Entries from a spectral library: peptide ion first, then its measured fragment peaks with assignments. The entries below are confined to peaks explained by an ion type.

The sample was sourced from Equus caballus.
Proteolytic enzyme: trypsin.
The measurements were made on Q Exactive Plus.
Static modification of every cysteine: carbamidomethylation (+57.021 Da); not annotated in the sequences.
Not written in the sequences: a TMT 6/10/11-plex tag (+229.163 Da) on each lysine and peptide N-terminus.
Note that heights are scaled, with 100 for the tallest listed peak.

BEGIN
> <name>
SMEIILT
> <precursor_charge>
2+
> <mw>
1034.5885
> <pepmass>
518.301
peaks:
102.055 / 9 [y1-H2O]
120.066 / 11 [y1]
215.139 / 12 [y2-H2O]
230.170 / 62 [tag ion]
233.149 / 7 [y2]
317.201 / 18 [b1]
448.240 / 14 [b2]
549.287 / 14 [a3]
577.284 / 100 [b3]
662.374 / 17 [a4]
690.367 / 79 [b4]
803.452 / 18 [b5]
END
Confidence in the match: firm

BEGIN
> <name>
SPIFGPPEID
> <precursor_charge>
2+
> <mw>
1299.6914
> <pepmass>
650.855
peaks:
102.055 / 5 [immonium E]
120.081 / 32 [immonium F]
134.045 / 3 [y1]
155.081 / 14 [int(GP)]
167.117 / 3 [int(PP-CO)]
183.149 / 5 [int(PI-CO)]
195.112 / 11 [int(PP)]
199.107 / 7 [int(PE-CO)]
211.143 / 3 [int(PI)]
227.102 / 22 [int(PE)]
230.170 / 25 [tag ion]
247.128 / 12 [y2]
252.134 / 5 [int(GPP)]
289.206 / 6 [a1]
317.202 / 33 [b1]
324.155 / 27 [int(PPE)]
340.186 / 4 [int(PEI)]
381.176 / 8 [int(GPPE)]
386.259 / 2 [a2]
414.254 / 4 [b2]
437.239 / 5 [int(PPEI)]
473.222 / 4 [y4]
499.344 / 21 [a3]
527.339 / 46 [b3]
570.276 / 15 [y5]
646.411 / 14 [a4]
674.407 / 34 [b4]
703.430 / 3 [a5]
731.428 / 100 [b5]
1026.576 / 8 [a8]
1054.574 / 18 [b8]
END
Confidence in the match: firm